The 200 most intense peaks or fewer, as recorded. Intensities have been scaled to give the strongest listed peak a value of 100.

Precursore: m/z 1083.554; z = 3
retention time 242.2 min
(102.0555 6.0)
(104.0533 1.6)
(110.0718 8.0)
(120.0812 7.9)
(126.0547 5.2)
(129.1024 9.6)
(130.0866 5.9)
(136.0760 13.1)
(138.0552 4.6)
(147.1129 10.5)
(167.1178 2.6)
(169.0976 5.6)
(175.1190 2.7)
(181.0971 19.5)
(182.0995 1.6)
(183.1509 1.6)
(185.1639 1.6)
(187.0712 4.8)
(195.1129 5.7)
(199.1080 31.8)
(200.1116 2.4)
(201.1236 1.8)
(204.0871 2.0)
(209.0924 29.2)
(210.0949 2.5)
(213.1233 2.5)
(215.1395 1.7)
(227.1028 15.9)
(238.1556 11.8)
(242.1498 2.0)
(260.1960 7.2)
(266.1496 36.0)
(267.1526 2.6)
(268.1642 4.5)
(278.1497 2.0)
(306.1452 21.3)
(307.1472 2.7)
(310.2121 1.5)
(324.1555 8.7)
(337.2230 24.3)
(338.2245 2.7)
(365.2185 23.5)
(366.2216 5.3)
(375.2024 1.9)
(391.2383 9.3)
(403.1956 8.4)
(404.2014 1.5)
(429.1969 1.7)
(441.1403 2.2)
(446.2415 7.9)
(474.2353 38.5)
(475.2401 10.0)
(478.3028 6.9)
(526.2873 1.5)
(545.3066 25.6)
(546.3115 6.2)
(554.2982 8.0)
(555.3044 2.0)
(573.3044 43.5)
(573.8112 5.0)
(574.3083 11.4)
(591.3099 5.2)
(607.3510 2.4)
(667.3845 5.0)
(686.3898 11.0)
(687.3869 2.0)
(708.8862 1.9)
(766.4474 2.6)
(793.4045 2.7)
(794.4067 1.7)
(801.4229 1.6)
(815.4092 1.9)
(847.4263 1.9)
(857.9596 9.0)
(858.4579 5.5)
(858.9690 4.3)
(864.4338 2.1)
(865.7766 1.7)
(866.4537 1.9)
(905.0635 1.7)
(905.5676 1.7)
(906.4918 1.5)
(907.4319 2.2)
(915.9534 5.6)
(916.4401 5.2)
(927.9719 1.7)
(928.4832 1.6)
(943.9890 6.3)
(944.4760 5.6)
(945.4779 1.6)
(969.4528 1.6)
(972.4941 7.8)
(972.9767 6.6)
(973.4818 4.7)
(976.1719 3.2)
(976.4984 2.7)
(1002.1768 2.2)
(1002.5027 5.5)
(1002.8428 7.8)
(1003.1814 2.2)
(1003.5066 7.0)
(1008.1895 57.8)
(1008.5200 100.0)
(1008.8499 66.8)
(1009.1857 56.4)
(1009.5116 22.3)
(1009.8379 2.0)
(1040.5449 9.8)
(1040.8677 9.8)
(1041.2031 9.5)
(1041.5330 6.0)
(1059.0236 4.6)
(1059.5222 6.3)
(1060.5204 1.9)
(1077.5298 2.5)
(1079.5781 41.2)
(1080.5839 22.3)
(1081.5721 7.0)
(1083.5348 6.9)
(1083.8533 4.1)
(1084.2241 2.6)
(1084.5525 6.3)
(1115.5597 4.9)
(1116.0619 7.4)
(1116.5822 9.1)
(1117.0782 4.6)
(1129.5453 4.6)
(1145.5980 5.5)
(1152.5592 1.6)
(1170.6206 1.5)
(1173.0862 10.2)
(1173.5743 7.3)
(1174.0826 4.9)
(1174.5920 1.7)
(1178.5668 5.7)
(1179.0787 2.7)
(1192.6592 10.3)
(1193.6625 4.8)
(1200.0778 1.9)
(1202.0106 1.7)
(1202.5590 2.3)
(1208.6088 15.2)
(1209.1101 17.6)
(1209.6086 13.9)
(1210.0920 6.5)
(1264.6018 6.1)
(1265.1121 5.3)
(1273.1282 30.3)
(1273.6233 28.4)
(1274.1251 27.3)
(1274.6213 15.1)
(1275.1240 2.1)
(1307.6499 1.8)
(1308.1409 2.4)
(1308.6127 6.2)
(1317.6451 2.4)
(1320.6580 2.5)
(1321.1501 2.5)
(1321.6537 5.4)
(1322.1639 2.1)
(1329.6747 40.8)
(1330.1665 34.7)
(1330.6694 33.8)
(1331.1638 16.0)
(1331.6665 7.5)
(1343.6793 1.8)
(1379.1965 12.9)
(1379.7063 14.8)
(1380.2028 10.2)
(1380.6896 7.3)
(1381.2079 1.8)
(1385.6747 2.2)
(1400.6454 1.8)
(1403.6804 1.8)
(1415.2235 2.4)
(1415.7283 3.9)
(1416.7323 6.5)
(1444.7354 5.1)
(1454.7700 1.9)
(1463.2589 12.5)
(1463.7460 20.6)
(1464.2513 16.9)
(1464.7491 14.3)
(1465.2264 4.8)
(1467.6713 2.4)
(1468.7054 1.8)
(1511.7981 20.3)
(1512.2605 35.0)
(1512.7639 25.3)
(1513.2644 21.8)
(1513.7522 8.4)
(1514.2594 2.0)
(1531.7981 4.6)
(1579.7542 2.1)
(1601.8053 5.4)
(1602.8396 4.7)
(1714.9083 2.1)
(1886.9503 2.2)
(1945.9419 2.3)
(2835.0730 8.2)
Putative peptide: EPPPAVLEADLTEGDLANSHLPSEVLYMLK - secure
Theoretical neutral mass: 3247.6322 Da | Intensity explained: 67% | Organism: Homo sapiens | Order taken from the database: E1-P2, P4-A5, T12-E13, G14-D15, A17-N18, S19-H20, P22-E24
Ion assignments:
  1008.5200 y(28)^3+ M+1
  1008.8499 y(28)^3+ M+2
  1008.1895 y(28)^3+
  1009.1857 y(28)^3+ M+3
  573.3044 b(6)-H2O
  1079.5781 y(9)
  1329.6747 y(24)^2+
  474.2353 b(5)-H2O
  266.1496 int(PPA)
  1330.1665 y(24)^2+ M+1
  1330.6694 y(24)^2+ M+2
  199.1080 a(2)
  1273.1282 y(23)^2+
  209.0924 b(2)-H2O
  1273.6233 y(23)^2+ M+1
  1274.1251 y(23)^2+ M+2
  365.2185 int(PPAV)
  1080.5839 y(9) M+1
  306.1452 b(3)-H2O
  1511.7981 y(28)^2+
  1209.1101 y(22)^2+ M+1
  1331.1638 y(24)^2+ M+3
  227.1028 b(2)
  1208.6088 y(22)^2+
  1274.6213 y(23)^2+ M+3
  1379.7063 y(25)^2+ M+1
  1209.6086 y(22)^2+ M+2
  136.0760 imm. Y
  1379.1965 y(25)^2+
  1463.2589 y(27)^2+
  574.3083 b(6)-H2O M+1
  686.3898 b(7)-H2O
  147.1129 y(1)
  1192.6592 y(10)
  1380.2028 y(25)^2+ M+2
  1173.0862 y(21)^2+
  475.2401 b(5)-H2O M+1
  129.1024 y(1)-H2O
  391.2383 y(3)
  857.9596 y(15)^2+
  324.1555 b(3)
  403.1956 b(4)-H2O
  554.2982 y(4)
  110.0718 imm. H
  1116.0619 y(20)^2+ M+1
  260.1960 y(2)
  478.3028 int(PPAVL)
  1416.7323 y(12)
  1059.5222 y(19)^2+ M+1
  943.9890 y(17)^2+
  1264.6018 y(23)-NH3^2+
  102.0555 a(1)
  130.0866 y(1)-NH3
  195.1129 int(PP)
  169.0976 int(PA)
  858.4579 y(15)^2+ M+1
  1321.6537 y(24)-H2O^2+ M+2
  1601.8053 y(14)
  366.2216 int(PPAV) M+1
  1265.1121 y(23)-NH3^2+ M+1
  591.3099 b(6)
  667.3845 y(5)
  1115.5597 y(20)^2+
  1193.6625 y(10) M+1
  187.0712 int(AD)
  1059.0236 y(19)^2+
  268.1642 int(PAV)
  307.1472 b(3)-H2O M+1
  267.1526 int(PPA) M+1
  766.4474 y(6)
  167.1178 int(PP-CO)
  1077.5298 prec-H2O^3+
  210.0949 b(2)-H2O M+1
  1320.6580 y(24)-H2O^2+
  1321.1501 y(24)-H2O^2+ M+1
  200.1116 a(2) M+1
  1886.9503 y(17)
  1714.9083 y(15)
  1322.1639 y(24)-H2O^2+ M+3
  555.3044 y(4) M+1
  687.3869 b(7)-H2O M+1
  708.8862 y(12)^2+
  1200.0778 y(22)-NH3^2+
  429.1969 int(LEAD)
  215.1395 int(LT)
  104.0533 imm. M
  801.4229 y(14)^2+
  404.2014 b(4)-H2O M+1
  526.2873 int(PSEVL)

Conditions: The sample was taken from Homo sapiens. Sample conditions: material: cell line; strain: TOV112DR. The digesting enzyme was trypsin. Spectra were acquired by HCD fragmentation.